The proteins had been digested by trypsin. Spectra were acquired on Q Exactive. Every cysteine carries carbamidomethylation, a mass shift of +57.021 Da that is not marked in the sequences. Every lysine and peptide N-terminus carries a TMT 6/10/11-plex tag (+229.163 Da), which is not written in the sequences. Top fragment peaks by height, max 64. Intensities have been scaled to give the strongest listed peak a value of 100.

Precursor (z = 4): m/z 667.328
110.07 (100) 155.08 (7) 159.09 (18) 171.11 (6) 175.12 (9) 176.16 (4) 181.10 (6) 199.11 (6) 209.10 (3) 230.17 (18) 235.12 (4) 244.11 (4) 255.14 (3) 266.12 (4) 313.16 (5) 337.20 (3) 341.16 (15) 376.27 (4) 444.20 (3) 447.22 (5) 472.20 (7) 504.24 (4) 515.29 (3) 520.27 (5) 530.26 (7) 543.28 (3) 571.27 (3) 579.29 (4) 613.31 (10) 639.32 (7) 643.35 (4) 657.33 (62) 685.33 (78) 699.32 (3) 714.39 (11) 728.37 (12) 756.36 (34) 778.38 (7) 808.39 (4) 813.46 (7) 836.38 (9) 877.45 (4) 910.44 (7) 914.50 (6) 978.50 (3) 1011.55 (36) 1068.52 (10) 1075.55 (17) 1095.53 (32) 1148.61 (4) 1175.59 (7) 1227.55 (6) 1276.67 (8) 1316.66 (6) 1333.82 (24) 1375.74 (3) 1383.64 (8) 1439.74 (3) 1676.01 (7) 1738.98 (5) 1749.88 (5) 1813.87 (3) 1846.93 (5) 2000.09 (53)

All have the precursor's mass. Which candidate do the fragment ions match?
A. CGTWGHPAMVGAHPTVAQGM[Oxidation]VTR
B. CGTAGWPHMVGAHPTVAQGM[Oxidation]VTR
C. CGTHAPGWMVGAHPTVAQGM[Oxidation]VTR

Option C. Matched fragment ions of the b and y series: 10 for A, 10 for B and 14 for C.

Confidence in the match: 0.99
Peak identities:
110.07 → imm H
155.08 → internal PG
159.09 → imm W
171.11 → internal VA
175.12 → y1
181.10 → internal PT-H2O
199.11 → internal PT
209.10 → internal HA
230.17 → intact tag
235.12 → internal HP
244.11 → internal GW
266.12 → internal GAH
341.16 → internal PGW
447.22 → b2
472.20 → internal PGWM
515.29 → y5-CH4SO
520.27 → a3
530.26 → b3-H2O
571.27 → internal PGWMV
579.29 → y5
643.35 → y6-CH4SO
657.33 → a4
685.33 → b4
714.39 → y7-CH4SO
728.37 → a5
756.36 → b5
778.38 → y7
813.46 → y8-CH4SO
877.45 → y8
910.44 → b7
914.50 → y9-CH4SO
978.50 → y9
1011.55 → y10-CH4SO
1075.55 → y10
1148.61 → y11-CH4SO
1227.55 → b9
1276.67 → y13-CH4SO
1375.74 → y14-CH4SO
1383.64 → b11
1439.74 → y14
1749.88 → y17-CH4SO
1813.87 → y17
1846.93 → y18-CH4SO